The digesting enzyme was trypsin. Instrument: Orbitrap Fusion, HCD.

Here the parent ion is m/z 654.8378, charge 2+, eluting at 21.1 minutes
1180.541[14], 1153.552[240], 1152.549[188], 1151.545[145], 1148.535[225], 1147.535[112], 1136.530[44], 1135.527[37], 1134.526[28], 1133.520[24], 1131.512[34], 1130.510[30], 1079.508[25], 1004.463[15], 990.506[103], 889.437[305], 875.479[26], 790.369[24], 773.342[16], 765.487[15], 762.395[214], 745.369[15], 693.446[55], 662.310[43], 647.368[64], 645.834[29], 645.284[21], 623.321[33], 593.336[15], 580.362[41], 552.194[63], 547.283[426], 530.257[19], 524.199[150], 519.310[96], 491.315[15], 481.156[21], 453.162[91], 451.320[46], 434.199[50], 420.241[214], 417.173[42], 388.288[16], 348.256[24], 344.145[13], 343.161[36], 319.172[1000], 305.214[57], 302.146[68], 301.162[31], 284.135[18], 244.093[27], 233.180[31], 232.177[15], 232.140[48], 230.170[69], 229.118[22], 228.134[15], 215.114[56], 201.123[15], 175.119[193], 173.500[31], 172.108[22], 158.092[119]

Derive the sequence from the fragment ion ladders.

In neutral form, the 2+ precursor at m/z 654.8378 has a mass of 1307.661 Da.

Starting from water plus a proton (19.018), the y series reads from the C-terminus:
y1 175.119: +156.101 = R
y2 232.140: +57.021 = G
y3 319.172: +87.032 = S
y4 434.199: +115.027 = D
y5 547.283: +113.084 = L/I
y6 662.310: +115.027 = D
y7 790.369: +128.059 = Q
y8 889.437: +99.068 = V
From the final y ion to the full peptide (MH+): 419.23 = D with the terminal +304.21

Starting from a proton (1.007), the b series reads from the N-terminus:
b1 420.241: +419.234 = D with the terminal +304.21
b2 519.310: +99.069 = V
b3 647.368: +128.058 = Q
b4 762.395: +115.027 = D
b5 875.479: +113.084 = L/I
b6 990.506: +115.027 = D
Last b -> MH+ - H2O (whole peptide): 300.15 = a gap, left open

Spectrum assigned to [TMTpro]-DVQDLDSGR (calc. 1307.664 Da). These steps cannot tell L from I.

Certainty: firm, 99%
Ions assigned:
y1-NH3+: 158.092
y1+: 175.119
DL-CO internal: 201.123
y2-NH3+: 215.114
VQ internal: 228.134
DL internal: 229.118
y2+: 232.140
QD internal: 244.093
y3-H2O+: 301.162
y3-NH3+: 302.146
whole tag: 305.214
y3+: 319.172
VQD internal: 343.161
DLD internal: 344.145
y4-NH3+: 417.173
b1+: 420.241
y4+: 434.199
a2+: 491.315
b2+: 519.310
y5-NH3+: 530.257
y5+: 547.283
y6-NH3+: 645.284
parent-H2O++: 645.834
b3+: 647.368
y6+: 662.310
b4-NH3+: 745.369
b4+: 762.395
y7-NH3+: 773.342
y7+: 790.369
b5+: 875.479
y8+: 889.437
b6+: 990.506